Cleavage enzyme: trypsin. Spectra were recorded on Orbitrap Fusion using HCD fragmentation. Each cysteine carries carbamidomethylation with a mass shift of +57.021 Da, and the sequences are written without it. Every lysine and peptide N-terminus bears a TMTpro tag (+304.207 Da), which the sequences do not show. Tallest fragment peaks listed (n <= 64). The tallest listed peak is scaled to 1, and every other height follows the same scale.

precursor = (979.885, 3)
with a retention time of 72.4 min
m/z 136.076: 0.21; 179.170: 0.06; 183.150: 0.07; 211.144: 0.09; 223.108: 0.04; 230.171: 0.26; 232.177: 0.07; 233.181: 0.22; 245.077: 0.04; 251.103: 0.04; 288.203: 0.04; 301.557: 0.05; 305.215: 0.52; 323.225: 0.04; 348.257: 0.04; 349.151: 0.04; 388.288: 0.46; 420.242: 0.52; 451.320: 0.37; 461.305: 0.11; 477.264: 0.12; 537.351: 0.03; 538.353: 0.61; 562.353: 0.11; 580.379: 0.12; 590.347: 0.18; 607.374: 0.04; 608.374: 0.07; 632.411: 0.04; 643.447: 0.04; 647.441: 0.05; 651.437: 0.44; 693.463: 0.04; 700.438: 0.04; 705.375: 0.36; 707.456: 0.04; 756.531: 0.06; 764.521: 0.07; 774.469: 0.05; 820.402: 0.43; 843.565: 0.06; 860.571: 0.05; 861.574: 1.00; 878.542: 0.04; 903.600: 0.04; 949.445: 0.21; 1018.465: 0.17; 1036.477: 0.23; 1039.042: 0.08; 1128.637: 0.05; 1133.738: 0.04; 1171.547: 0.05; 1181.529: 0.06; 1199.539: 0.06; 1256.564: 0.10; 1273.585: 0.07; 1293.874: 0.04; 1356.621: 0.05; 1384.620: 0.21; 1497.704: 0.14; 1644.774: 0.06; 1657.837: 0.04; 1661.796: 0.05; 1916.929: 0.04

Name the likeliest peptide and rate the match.
DGIDDESYGQIFKPIISK (prob. 99%)

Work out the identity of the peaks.
861.574 (y5+); 538.353 (y2+); 305.215 (intact tag); 420.242 (b1+); 651.437 (y3+); 820.402 (b5+); 451.320 (y1+); 705.375 (b4+); 1036.477 (b7+); 136.076 (imm Y); 949.445 (b6+); 1384.620 (b10+); 590.347 (b3+); 1018.465 (b7-H2O+); 1497.704 (b11+); 580.379 (int FK); 477.264 (b2+); 562.353 (a3+); 1256.564 (b9+); 211.144 (int PI); 1039.042 (b13++); 183.150 (int PI-CO); 764.521 (y4+); 1644.774 (b12+); 1199.539 (b8+); 1181.529 (b8-H2O+); 756.531 (int KPII); 843.565 (y5-H2O+); 1356.621 (a10+); 1171.547 (a8+); 647.441 (y6++); 1293.874 (y6+); 245.077 (int DE); 693.463 (int IFK); 223.108 (int SY-CO); 643.447 (int KPI); 251.103 (int SY); 349.151 (int YGQ)

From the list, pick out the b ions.
b1, b2, b3, b4, b5, b6, b7, b8, b9, b10, b11, b12 and b13.

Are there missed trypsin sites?
Zero missed sites.

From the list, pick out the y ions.
y1, y2, y3, y4, y5 and y6.

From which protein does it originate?
histone deacetylase (Hdac2, B1WBY8), residues 289 to 306.